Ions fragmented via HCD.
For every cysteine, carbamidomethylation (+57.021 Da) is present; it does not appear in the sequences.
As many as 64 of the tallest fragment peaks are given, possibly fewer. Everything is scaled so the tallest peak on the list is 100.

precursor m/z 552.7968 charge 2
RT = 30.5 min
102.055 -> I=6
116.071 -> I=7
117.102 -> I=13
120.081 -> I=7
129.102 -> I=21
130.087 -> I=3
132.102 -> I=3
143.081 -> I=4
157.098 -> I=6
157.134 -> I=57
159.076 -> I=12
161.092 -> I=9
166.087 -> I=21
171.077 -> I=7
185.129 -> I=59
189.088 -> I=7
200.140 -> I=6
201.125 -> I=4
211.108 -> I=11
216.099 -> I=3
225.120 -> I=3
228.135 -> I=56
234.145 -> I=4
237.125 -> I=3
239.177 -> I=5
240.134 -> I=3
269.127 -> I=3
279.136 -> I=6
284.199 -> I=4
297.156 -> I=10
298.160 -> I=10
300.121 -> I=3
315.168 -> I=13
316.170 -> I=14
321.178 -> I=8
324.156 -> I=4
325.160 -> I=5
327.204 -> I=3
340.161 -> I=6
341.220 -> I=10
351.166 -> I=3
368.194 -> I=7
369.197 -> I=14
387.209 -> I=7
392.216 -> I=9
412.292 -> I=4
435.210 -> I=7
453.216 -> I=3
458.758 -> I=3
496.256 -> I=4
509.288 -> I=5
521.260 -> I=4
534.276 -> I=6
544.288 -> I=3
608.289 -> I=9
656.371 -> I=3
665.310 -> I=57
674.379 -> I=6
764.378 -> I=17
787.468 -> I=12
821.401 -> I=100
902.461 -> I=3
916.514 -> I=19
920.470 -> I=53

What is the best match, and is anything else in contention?
ALVGVGSEASSK (prob. 0.99)

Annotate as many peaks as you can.
y9 (821.40), b2 (185.13), y7 (665.31), a2 (157.13), y10 (920.47), y1-H2O (129.10), y8 (764.38), internal AS (159.08), b4 (341.22), y6 (608.29), y4 (392.22), y3 (321.18), E immonium (102.06), internal VG (157.10), y2 (234.15), b3 (284.20), y5 (521.26), y7-H2O(2+) (324.16), y10-H2O (902.46), p-NH3(2+) (544.29), y1-NH3 (130.09)